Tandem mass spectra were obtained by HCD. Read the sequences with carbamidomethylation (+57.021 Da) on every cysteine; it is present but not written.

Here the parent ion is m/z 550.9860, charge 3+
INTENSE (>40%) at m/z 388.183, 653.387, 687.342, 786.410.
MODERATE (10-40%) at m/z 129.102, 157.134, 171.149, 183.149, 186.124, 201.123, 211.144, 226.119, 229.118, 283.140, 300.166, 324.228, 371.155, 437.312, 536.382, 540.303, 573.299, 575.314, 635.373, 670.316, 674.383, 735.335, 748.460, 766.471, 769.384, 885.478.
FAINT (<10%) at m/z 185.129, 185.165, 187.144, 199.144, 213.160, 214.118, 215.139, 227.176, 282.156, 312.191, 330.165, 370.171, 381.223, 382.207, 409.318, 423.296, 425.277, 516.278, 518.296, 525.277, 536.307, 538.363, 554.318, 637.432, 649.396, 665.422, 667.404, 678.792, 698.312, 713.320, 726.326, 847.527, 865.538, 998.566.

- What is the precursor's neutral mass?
  1649.936 Da, where the mass equals 3 times (m/z − 1.00728).

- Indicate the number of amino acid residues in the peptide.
  16 amino acid residues.

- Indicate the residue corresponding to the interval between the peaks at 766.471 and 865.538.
  That is a gap of 99.067, so it matches valine (V) (residue mass 99.068).

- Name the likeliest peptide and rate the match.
  VETPLLLVVNGKPQGS, probability 99%

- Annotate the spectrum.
  171.149  int VV-CO
183.149  int PL-CO
185.165  int LV-CO
186.124  int GK
199.144  int VV
201.123  a(2)
211.144  int PL
213.160  int LV
214.118  int VN
226.119  int PQ
227.176  int LL
229.118  b(2)
283.140  int PQG
300.166  int NGK
312.191  int TPL
324.228  int PLL
330.165  b(3)
370.171  y(4)-H2O
371.155  y(4)-NH3
388.183  y(4)
425.277  int TPLL
437.312  int PLLL
516.278  y(5)
536.382  int PLLLV
540.303  b(5)
573.299  y(6)
635.373  b(6)-H2O
653.387  b(6)
670.316  y(7)-NH3
687.342  y(7)
748.460  b(7)-H2O
766.471  b(7)
769.384  y(8)-NH3
786.410  y(8)
847.527  b(8)-H2O
865.538  b(8)
885.478  y(9)
998.566  y(10)

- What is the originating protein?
  Tetratricopeptide repeat protein 5 (TTC5, Q8N0Z6), residues 410 to 425.

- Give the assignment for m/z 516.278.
  It is y(5) at m/z 516.278: the last 5 residues (KPQGS), charge 1+.

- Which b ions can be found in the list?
  b2, b3, b5, b6, b7 and b8.

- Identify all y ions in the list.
  y4, y5, y6, y7, y8, y9 and y10.